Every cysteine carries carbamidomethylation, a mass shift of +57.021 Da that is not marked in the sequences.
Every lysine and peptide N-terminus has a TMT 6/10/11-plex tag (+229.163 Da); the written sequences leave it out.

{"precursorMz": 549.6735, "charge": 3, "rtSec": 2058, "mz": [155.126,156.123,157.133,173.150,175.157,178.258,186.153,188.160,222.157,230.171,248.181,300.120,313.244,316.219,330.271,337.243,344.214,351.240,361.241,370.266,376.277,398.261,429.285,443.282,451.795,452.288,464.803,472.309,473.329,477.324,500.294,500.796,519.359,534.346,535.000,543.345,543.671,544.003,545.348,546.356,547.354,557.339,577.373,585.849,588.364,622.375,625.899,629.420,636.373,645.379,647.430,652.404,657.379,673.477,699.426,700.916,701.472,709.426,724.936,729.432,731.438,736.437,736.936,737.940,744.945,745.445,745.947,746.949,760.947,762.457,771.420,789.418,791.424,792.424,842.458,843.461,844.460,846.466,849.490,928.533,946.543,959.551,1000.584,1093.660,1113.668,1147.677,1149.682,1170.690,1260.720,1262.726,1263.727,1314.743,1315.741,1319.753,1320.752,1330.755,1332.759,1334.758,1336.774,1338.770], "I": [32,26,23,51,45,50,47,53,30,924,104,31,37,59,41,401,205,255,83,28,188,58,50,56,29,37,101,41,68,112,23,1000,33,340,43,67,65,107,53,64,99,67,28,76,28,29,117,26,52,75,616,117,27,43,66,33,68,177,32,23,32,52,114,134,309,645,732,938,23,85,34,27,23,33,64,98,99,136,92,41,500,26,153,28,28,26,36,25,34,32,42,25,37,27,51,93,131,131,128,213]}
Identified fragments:
* 376.277 = y1 +K
* 477.324 = y2 +T
* 534.346 = y3 +G
* 647.430 = y4 +L
* 762.457 = y5 +D
* 849.490 = y6 +S
* 946.543 = y7 +P
* 652.404 = y8 2+ +K
* 344.214 = b1 +N
* 701.472 = b2 +K
* 351.240 = b2 2+
* 443.282 = b4 2+ +PS
* 1000.584 = b5 +D
* 500.796 = b5 2+
* 1113.668 = b6 +L
* 557.339 = b6 2+
* 1170.690 = b7 +G
* 585.849 = b7 2+
* 636.373 = b8 2+ +T
* 629.420 = y4-H2O
* 928.533 = y7-H2O
* 316.219 = a1
* 673.477 = a2
* 543.671 = precursor-H2O 3+
* 544.003 = precursor-NH3 3+
* 300.120 = int. PSD
* 657.379 = int. KPSD
* 230.171 = intact tag
Ranked matches:
- NKPSDLGTK (99%)
Molecular formula: C64[13C]12H130N15[15N]3O21 | Monoisotopic mass: 1645.9972 Da | Error: +0.9 ppm | Explained intensity: 43% | Bond coverage: 8 of 8 | Precursor neutral mass: 1645.999 Da

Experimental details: Source species: Cricetulus griseus. Sample details: tmt channels: CHO-K1-IgG cells, CHL-YN-IgG cells, lung tissue (triplicates); fraction: 24. Proteins were digested with trypsin. The mass spectrometer used was Orbitrap Fusion Lumos, with HCD as the fragmentation method.